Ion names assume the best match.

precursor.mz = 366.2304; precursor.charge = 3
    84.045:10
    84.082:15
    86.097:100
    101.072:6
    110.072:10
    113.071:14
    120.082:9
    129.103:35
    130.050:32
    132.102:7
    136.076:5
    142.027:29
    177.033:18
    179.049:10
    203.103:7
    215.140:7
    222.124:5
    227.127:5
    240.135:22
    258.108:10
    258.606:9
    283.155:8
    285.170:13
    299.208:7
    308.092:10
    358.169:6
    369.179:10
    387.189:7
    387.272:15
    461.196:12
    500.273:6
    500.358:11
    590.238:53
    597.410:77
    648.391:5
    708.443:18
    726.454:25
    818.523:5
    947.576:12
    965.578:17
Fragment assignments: 84.045 (imm. E-18), 84.082 (imm. K-17), 86.097 (imm. L/I), 132.102 (y1), 215.140 (a2), 299.208 (y5(2+)), 369.179 (internal-EKE-18), 387.189 (internal-EKE), 387.272 (y3), 500.273 (b4), 500.358 (y4), 597.410 (y5), 708.443 (y6-18), 726.454 (y6), 947.576 (b8-18), 965.578 (b8)
Match: LEKEPLRVI
Confidence: 99%
Could also be: n/a
Modifications: none
Theoretical neutral mass: 1095.6652 Da
Mass error: +3.8 ppm
Matched intensity: 51%

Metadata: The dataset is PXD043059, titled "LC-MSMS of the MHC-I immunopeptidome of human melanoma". The specimen is from Homo sapiens. Recorded for this sample: extract: MHC class I immunoprecipitated peptides. Keep in mind that nobody digested this sample with a protease before measuring it. The data come from orbitrap.